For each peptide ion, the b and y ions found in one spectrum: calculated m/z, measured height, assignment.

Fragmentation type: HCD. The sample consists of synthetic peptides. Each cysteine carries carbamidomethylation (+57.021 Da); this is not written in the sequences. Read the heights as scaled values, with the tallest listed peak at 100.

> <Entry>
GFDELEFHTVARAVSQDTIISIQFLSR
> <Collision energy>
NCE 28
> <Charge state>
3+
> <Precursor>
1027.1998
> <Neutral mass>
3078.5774
m/z & Abundance & ion \\
175.119 & 23 & y1 \\
205.097 & 9 & b2 \\
320.124 & 20 & b3 \\
449.167 & 39 & b4 \\
562.251 & 14 & b5 \\
650.362 & 27 & y5 \\
691.293 & 10 & b6 \\
701.841 & 20 & b12++ \\
737.360 & 10 & b13++ \\
763.446 & 13 & y6 \\
786.894 & 25 & b14++ \\
838.362 & 12 & b7 \\
850.478 & 57 & y7 \\
894.439 & 13 & b16++ \\
917.513 & 23 & y16++ \\
951.953 & 28 & b17++ \\
963.562 & 76 & y8 \\
975.421 & 15 & b8 \\
1053.089 & 68 & y19++ \\
1059.019 & 34 & b19++ \\
1076.646 & 17 & y9 \\
1115.561 & 17 & b20++ \\
1121.619 & 100 & y20++ \\
1175.537 & 9 & b10 \\
1177.694 & 30 & y10 \\
1195.153 & 99 & y21++ \\
1246.574 & 13 & b11 \\
1259.674 & 73 & y22++ \\
1316.216 & 26 & y23++ \\
1380.738 & 14 & y24++ \\
1420.779 & 10 & y12 \\
1438.251 & 12 & y25++ \\

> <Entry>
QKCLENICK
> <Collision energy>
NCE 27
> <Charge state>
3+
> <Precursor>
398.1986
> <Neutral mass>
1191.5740
m/z & Abundance & ion \\
147.113 & 21 & y1 \\
257.161 & 2 & b2 \\
307.143 & 100 & y2 \\
387.184 & 3 & b6++ \\
417.191 & 7 & b3 \\
420.228 & 38 & y3 \\
530.276 & 4 & b4 \\
532.765 & 13 & y8++ \\
534.270 & 74 & y4 \\
663.313 & 23 & y5 \\
773.361 & 2 & b6 \\
776.397 & 9 & y6 \\
936.428 & 11 & y7 \\

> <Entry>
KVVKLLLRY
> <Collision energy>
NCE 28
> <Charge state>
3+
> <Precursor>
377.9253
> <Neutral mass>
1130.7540
m/z & Abundance & ion \\
182.081 & 3 & y1 \\
228.171 & 19 & b2 \\
282.679 & 6 & y4++ \\
284.713 & 5 & b5++ \\
327.239 & 9 & b3 \\
338.182 & 10 & y2 \\
339.221 & 4 & y5++ \\
341.255 & 4 & b6++ \\
403.268 & 30 & y6++ \\
451.266 & 83 & y3 \\
452.803 & 22 & y7++ \\
455.334 & 10 & b4 \\
502.337 & 40 & y8++ \\
564.350 & 100 & y4 \\
568.418 & 3 & b5 \\
677.434 & 53 & y5 \\
805.529 & 24 & y6 \\
904.598 & 3 & y7 \\

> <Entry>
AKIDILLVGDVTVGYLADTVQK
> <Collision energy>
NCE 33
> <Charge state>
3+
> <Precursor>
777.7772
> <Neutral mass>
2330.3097
m/z & Abundance & ion \\
147.113 & 18 & y1 \\
200.139 & 14 & b2 \\
275.171 & 16 & y2 \\
374.240 & 12 & y3 \\
428.250 & 16 & b4 \\
475.287 & 26 & y4 \\
541.334 & 18 & b5 \\
590.314 & 31 & y5 \\
654.419 & 26 & b6 \\
661.352 & 57 & y6 \\
767.503 & 31 & b7 \\
774.436 & 43 & y7 \\
866.571 & 33 & b8 \\
937.499 & 41 & y8 \\
994.520 & 100 & y9 \\
1038.619 & 32 & b10 \\
1093.589 & 21 & y10 \\
1137.688 & 20 & b11 \\
1194.636 & 23 & y11 \\
1238.735 & 10 & b12 \\

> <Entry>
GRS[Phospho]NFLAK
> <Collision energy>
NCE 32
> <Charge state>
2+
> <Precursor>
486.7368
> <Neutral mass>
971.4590
m/z & Abundance & ion \\
147.113 & 95 & y1 \\
214.130 & 10 & b2 \\
218.150 & 100 & y2 \\
321.623 & 5 & b5++ \\
331.234 & 17 & y3 \\
381.128 & 9 & b3 \\
478.302 & 5 & y4 \\
495.171 & 6 & b4 \\
592.345 & 5 & y5 \\
642.240 & 81 & b5 \\
755.324 & 76 & b6 \\
759.344 & 3 & y6 \\
826.361 & 47 & b7 \\